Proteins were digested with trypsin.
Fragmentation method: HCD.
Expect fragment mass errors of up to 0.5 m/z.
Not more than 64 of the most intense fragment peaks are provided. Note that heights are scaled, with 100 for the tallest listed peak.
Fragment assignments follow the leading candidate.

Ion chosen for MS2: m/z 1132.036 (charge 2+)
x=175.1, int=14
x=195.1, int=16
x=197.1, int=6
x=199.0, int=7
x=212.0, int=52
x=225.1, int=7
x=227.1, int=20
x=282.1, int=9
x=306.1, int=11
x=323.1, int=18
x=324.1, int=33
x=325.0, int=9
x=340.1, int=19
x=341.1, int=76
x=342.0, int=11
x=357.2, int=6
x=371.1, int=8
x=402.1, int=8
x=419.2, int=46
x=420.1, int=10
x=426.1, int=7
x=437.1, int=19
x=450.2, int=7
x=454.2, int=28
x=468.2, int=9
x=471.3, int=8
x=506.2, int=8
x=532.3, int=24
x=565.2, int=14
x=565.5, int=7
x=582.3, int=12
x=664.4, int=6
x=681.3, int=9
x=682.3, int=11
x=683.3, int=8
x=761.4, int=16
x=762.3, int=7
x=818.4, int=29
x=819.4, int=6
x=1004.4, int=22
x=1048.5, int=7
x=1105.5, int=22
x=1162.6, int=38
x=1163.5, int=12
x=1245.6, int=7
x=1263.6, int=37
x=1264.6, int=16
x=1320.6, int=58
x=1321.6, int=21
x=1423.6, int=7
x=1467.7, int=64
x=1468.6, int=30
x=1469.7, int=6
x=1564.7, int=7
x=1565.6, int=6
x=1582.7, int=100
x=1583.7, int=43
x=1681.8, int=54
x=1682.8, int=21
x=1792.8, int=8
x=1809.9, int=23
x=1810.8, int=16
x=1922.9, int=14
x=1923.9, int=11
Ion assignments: 175.1: y1 +R; 419.2: y3 +PF; 532.3: y4 +I; 761.4: y6 +GD[Carbamidomethyl]; 818.4: y7 +G; 1004.4: y9 +GE; 1105.5: y10 +T; 1162.6: y11 +G; 1263.6: y12 +T; 1320.6: y13 +G; 1467.7: y14 +F; 1582.7: y15 +D; 1681.8: y16 +V; 1809.9: y17 +Q; 1922.9: y18 +L; 212.0: b2 +NP; 341.1: b3 +E; 454.2: b4 +L; 582.3: b5 +Q; 681.3: b6 +V; 402.1: y3-NH3; 1245.6: y12-H2O; 1564.7: y15-H2O; 1792.8: y17-NH3; 195.1: b2-NH3; 323.1: b3-H2O; 324.1: b3-NH3; 437.1: b4-NH3; 565.2: b5-NH3; 664.4: b6-NH3; 426.1: a4; 420.1: y3+i; 762.3: y6+i; 819.4: y7+i; 1163.5: y11+i; 1264.6: y12+i; 1321.6: y13+i; 1468.6: y14+i; 1583.7: y15+i; 1682.8: y16+i; 1810.8: y17+i; 1923.9: y18+i
Proposed sequence: NPELQVDFGTGTGEGGD[Carbamidomethyl]IPFR
Estimated confidence: more likely than not, 75%
Measured neutral mass: 2262.057 Da